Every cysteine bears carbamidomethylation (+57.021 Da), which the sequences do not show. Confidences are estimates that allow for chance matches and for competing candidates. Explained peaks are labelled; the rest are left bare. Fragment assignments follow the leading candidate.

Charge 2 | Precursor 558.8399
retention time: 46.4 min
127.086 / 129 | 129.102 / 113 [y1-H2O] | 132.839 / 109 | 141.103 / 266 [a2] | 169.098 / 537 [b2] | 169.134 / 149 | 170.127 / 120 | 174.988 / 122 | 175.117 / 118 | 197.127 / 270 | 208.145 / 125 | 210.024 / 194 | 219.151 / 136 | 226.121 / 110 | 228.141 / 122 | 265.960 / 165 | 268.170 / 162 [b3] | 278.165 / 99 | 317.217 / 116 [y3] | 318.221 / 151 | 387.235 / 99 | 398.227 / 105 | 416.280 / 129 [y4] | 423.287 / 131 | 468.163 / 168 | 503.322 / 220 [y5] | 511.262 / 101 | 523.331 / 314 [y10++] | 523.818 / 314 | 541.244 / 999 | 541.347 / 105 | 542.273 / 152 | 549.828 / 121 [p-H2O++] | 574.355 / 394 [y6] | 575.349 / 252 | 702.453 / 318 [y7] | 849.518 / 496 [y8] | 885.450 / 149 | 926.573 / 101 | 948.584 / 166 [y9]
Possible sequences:
1. APVFKASVGLK, probability 99%
Molecular formula: C53H89N13O13; Mass error: -4.5 ppm; Share of listed intensity explained: 41%; Cleavages seen: 8 of 10; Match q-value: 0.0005; From protein: Uncharacterized protein (CHLRE_06g285401v5, A0A2K3DPX1); Order taken from the database: G9-K11

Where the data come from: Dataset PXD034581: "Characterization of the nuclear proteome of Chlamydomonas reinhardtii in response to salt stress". The sample material stems from Chlamydomonas reinhardtii. The study examines how the green alga Chlamydomonas reinhardtii adapts to moderate salt stress, which raises neutral lipid content without slowing growth. Exponential-phase cultures were given 0.1 M NaCl or plain TAP medium for 24 hours, and the nuclear proteome was compared in three biological replicates per condition. The sample: strain: CC-503 cw92 mt+; material: cells; extract: nuclear proteins; medium: TAP medium; time: 24 h. Enzymatic digestion was performed using trypsin. Acquisition was done on maXis.